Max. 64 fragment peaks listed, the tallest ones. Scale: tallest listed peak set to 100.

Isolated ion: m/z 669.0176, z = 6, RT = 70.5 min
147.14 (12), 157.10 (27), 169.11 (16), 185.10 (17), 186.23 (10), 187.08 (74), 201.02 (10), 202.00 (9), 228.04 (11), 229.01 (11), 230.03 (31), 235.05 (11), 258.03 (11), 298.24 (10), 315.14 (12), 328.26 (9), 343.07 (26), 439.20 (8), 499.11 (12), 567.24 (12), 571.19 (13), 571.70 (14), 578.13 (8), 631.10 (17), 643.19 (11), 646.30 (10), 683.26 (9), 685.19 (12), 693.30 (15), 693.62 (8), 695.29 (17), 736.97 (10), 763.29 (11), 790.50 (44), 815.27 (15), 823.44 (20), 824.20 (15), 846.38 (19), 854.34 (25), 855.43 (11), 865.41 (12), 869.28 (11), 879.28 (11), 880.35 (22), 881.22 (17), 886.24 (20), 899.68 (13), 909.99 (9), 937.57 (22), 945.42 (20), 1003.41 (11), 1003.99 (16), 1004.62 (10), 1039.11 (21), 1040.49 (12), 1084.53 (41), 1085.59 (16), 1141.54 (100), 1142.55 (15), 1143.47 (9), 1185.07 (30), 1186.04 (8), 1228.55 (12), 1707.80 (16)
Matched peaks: 147.14 (y1+ +K), 499.11 (y4+ +H(+57.02)GT), 646.30 (y5+ +F), 846.38 (y7+ +AE), 945.42 (y8+ +V), 1141.54 (y10+ +PV), 1707.80 (y15+), 1039.11 (y19++), 693.30 (y19+++), 1185.07 (y21++ +YE), 790.50 (y21+++), 823.44 (y22+++ +V), 880.35 (y24+++ +GL), 937.57 (y26+++ +DG), 185.10 (b2+ +AI), 815.27 (b8+), 886.24 (b9+ +A), 230.03 (y2-H2O+), 683.26 (b7-NH3+), 869.28 (b9-NH3+), 157.10 (a2+), 1142.55 (y10+ iso1)
Peptide call: AISNNEADAVTLDGGLVYEAGLKPNNLKPVVAEFH(+57.02)GTK
Reliability: 0.35
Other possibilities: -
Measured neutral mass: 4008.062 Da

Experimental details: The proteins had been digested by trypsin. The fragments were produced by HCD. MS2 resolution: low (0.5 m/z tolerance).